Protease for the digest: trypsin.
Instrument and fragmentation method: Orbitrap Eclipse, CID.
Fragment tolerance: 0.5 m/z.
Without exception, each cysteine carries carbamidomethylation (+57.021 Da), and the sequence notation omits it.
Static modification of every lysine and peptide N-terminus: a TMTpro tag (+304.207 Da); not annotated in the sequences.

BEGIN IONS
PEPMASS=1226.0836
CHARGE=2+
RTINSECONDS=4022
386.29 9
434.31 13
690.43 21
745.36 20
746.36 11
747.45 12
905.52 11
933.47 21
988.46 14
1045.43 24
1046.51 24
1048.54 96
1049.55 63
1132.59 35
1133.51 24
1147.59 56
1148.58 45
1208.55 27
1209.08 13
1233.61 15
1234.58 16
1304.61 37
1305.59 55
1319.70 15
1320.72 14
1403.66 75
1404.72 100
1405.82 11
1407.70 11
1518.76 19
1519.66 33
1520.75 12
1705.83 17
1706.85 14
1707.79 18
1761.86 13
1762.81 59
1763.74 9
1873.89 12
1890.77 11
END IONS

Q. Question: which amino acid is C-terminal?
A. That is arginine (R).

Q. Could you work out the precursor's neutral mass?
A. The value is 2450.153 Da, the product of (m/z − 1.00728) and 2.

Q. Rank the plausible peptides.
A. EQQGWDVATSGGWGSSGAPGGR
Est. probability: 0.99

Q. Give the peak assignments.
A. 386.29 y4 | 745.36 y9 | 988.46 y11 | 1045.43 y12 | 1132.59 y13 | 1233.61 y14 | 1304.61 y15 | 1403.66 y16 | 1518.76 y17 | 1761.86 y19 | 434.31 b1 | 690.43 b3 | 747.45 b4 | 933.47 b5 | 1048.54 b6 | 1147.59 b7 | 1319.70 b9 | 1706.85 b13 | 905.52 a5 | 746.36 y9 13C | 1049.55 b6 13C | 1133.51 y13 13C | 1148.58 b7 13C | 1320.72 b9 13C | 1707.79 b13 13C

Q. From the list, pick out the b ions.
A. b1, b3, b4, b5, b6, b7, b9 and b13.

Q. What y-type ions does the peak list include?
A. y4, y9, y11, y12, y13, y14, y15, y16, y17 and y19.

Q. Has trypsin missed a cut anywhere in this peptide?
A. None were missed.

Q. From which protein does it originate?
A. Uncharacterized protein (KY5_6476c, A0A291QJ32), residues 134 to 155.